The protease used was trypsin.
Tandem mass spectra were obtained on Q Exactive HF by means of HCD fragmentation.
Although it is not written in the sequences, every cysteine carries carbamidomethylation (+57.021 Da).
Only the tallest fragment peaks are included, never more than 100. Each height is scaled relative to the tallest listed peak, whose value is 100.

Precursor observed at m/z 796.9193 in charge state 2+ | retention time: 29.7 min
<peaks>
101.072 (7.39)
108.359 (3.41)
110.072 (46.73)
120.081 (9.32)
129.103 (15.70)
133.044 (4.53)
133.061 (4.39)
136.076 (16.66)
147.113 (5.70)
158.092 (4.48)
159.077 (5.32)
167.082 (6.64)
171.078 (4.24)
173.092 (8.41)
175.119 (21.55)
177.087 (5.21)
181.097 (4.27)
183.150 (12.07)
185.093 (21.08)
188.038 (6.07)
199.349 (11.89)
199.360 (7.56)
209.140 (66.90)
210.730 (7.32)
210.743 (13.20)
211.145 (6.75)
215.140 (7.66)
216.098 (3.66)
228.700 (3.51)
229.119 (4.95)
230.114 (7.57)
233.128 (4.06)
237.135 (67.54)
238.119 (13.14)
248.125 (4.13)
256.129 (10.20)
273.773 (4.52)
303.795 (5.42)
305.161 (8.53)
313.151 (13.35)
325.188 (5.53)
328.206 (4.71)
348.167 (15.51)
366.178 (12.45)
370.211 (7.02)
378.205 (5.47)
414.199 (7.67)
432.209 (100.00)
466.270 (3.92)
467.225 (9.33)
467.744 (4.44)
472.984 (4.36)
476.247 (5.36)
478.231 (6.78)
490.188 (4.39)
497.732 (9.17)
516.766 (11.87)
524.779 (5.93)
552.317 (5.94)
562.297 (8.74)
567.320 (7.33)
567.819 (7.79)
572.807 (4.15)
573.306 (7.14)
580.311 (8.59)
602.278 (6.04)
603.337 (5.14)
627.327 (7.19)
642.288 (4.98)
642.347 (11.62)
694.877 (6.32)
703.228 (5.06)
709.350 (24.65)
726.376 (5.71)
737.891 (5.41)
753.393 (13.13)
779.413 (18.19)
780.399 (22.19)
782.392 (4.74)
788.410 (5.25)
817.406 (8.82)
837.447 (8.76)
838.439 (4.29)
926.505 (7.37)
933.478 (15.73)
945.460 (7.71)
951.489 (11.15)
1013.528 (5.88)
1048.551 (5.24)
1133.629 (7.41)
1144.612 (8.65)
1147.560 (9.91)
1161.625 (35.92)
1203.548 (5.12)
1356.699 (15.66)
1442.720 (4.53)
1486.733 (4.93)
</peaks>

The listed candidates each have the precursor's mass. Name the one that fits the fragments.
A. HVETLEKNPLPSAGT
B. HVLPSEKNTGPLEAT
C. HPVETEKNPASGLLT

HVETLEKNPLPSAGT, labeled A. Counting the matched b and y ions gives 17 for A, 2 for B and 1 for C.

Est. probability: 0.99
Peak identities: 432.209: y5+ | 237.135: b2+ | 209.140: a2+ | 110.072: imm. H | 1161.625: b10+ | 709.350: b6+ | 185.093: internal PS | 933.478: b8-H2O+ | 1356.699: y13+ | 348.167: b3-H2O+ | 313.151: internal PSAG | 238.119: internal PSA-H2O | 366.178: b3+ | 183.150: internal PL-CO | 642.347: y7+ | 951.489: b8+ | 256.129: internal PSA | 467.225: b4+ | 837.447: b7+ | 562.297: b5-H2O+ | 1144.612: b10-NH3+ | 580.311: b5+ | 414.199: y5-H2O+ | 215.140: internal TL | 230.114: y3-H2O+ | 1133.629: a10+ | 211.145: internal PL | 167.082: internal PS-H2O | 552.317: a5+ | 524.779: b9++ | 1013.528: y10+ | 325.188: internal NPL | 476.247: b8++ | 159.077: y2-H2O+ | 788.410: parent-NH3++ | 1048.551: b9+ | 177.087: y2+ | 229.119: internal VE | 572.807: b10-NH3++ | 248.125: y3+ | 216.098: internal SAG